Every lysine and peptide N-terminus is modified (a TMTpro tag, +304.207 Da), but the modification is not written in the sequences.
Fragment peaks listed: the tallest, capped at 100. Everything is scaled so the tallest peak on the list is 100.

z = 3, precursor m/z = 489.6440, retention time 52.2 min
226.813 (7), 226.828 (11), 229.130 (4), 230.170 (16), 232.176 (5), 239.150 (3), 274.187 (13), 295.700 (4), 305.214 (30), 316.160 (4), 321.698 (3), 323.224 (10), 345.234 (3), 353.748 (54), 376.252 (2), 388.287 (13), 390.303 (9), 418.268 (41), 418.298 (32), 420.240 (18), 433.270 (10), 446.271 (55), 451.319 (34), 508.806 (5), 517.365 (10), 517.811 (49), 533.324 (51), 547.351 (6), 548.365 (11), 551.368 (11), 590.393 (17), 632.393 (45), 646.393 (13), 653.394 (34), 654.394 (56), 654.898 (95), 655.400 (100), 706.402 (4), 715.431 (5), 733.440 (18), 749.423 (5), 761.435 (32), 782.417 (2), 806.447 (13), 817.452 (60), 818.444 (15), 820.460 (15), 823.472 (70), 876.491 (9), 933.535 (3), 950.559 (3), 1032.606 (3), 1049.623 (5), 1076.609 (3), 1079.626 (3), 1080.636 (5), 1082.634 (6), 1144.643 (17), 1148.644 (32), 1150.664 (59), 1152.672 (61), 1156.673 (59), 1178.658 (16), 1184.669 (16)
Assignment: IVDEVRK (95%)
Elemental formula: C53[13C]14H117N13[15N]4O18
Calculated monoisotopic mass: 1465.9114 Da
Bonds covered: 5 of 6
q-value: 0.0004
Peak assignments:
y2-NH3++: 295.700
whole tag: 305.214
y3-NH3++: 345.234
y3++: 353.748
a1: 390.303
y4++: 418.268
b1: 418.298
y1: 451.319
b6++: 508.806
b2: 517.365
y2-NH3: 590.393
b3: 632.393
a4: 733.440
b4: 761.435
y5-NH3: 933.535
y5: 950.559
y6-NH3: 1032.606
y6: 1049.623

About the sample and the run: Proteins were cut into peptides with trypsin. The spectra were recorded on Orbitrap Fusion Lumos.